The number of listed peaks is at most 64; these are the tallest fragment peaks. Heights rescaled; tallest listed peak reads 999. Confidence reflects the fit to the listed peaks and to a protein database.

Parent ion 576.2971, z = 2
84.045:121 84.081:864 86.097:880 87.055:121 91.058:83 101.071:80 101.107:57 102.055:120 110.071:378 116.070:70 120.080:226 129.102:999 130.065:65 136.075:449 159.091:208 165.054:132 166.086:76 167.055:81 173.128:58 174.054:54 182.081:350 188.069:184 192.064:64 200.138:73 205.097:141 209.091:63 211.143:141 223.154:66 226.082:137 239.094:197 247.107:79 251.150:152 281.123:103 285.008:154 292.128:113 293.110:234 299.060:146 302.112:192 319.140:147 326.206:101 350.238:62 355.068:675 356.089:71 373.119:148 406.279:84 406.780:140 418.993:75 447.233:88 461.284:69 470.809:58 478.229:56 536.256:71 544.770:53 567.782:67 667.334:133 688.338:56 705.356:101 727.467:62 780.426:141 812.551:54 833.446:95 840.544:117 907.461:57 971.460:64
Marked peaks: y(1) = 205.10, y(2) = 319.14, y(3) = 447.23, b(4) = 478.23, b(6) = 705.36, b(7) = 833.45, y(2)-NH3 = 302.11, a(1) = 101.11, parent-NH3(2+) = 567.78, Imm-K-NH3 = 84.08, Imm-L/I = 86.10, Imm-N = 87.06, Imm-F = 120.08, Imm-W = 159.09
ID: KSFDNIKNW
Estimated confidence: 99%
Other contenders: n/a
Mods: none; Molecular formula: C53H78N14O15; Precursor error: +2.2 ppm; Explained intensity: 31%; Backbone bonds with an ion: 4 of 8; Protein: Ras-related protein Rab-8B (RAB8B, Q92930); Residues: 94-102; Species: Homo sapiens; Precursor neutral mass: 1150.580 Da; Residues the ladder does not order: K1-D4, N5-I6

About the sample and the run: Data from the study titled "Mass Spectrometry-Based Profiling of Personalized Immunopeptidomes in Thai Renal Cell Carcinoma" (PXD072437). Species of origin: Homo sapiens. Conditions of this sample: material: kidney tumour tissue; clinical group: renal cell carcinoma; extract: HLA class I immunopeptides (W6/32 immunoprecipitation); fraction: 3. Was there a digestion step? No, the peptides were measured without protease treatment. Data acquired on Q Exactive HF.